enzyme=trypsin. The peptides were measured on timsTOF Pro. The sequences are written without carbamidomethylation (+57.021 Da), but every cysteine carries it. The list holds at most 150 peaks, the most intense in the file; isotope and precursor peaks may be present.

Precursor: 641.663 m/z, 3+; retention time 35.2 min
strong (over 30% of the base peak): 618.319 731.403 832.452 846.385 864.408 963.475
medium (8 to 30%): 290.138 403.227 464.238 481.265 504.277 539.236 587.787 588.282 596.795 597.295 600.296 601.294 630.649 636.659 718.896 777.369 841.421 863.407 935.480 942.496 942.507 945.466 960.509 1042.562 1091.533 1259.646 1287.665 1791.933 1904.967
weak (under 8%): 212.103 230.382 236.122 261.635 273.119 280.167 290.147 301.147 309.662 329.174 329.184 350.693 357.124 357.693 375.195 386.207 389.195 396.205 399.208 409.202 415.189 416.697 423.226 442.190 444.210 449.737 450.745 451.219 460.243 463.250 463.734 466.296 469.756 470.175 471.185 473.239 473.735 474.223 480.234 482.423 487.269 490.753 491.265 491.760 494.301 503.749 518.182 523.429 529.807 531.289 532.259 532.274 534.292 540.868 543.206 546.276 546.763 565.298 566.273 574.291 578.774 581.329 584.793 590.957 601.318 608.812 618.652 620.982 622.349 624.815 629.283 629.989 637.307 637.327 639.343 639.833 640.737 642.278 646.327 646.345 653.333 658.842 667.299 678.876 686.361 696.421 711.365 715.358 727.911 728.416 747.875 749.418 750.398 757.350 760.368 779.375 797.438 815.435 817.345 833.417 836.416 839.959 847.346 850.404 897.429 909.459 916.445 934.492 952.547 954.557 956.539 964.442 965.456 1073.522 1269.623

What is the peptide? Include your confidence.
MNSHPPLSVQTLNTLDR
Assignment confidence: confident, 99%

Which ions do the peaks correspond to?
{"273.119": "y2-NH3", "290.147": "y2", "301.147": "y5-NH3^2", "309.662": "y5^2", "329.184": "int(VQT)", "357.693": "y6-NH3^2", "386.207": "y3-NH3", "389.195": "b7^2", "403.227": "y3", "444.210": "int(NTLD)", "470.175": "b4", "473.239": "b9-H2O^2", "473.735": "b9-NH3^2", "504.277": "y4", "546.276": "b10^2", "565.298": "y10-NH3^2", "587.787": "b11-H2O^2", "588.282": "b11-NH3^2", "596.795": "b11^2", "597.295": "b11^2 M+1", "618.319": "y5", "653.333": "b12^2", "678.876": "y12^2", "718.896": "y13-NH3^2", "731.403": "y6", "777.369": "b7", "815.435": "y7-NH3", "832.452": "y7", "846.385": "b8-H2O", "864.408": "b8", "935.480": "a9", "942.496": "y8-H2O", "945.466": "b9-H2O", "960.509": "y8", "963.475": "b9", "1042.562": "y9-NH3", "1073.522": "b10-H2O", "1091.533": "b10", "1287.665": "b12-H2O", "1791.933": "y16"}

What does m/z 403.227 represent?
For m/z 403.227, the assignment is y3: the last 3 residues (LDR), charge 1+.

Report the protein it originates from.
2-oxo-4-hydroxy-4-carboxy-5-ureidoimidazoline decarboxylase (CCNA_02689, A0A0H3CCU1), residues 1 to 17.

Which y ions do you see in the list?
y2, y3, y4, y5, y6, y7, y8, y12 and y16.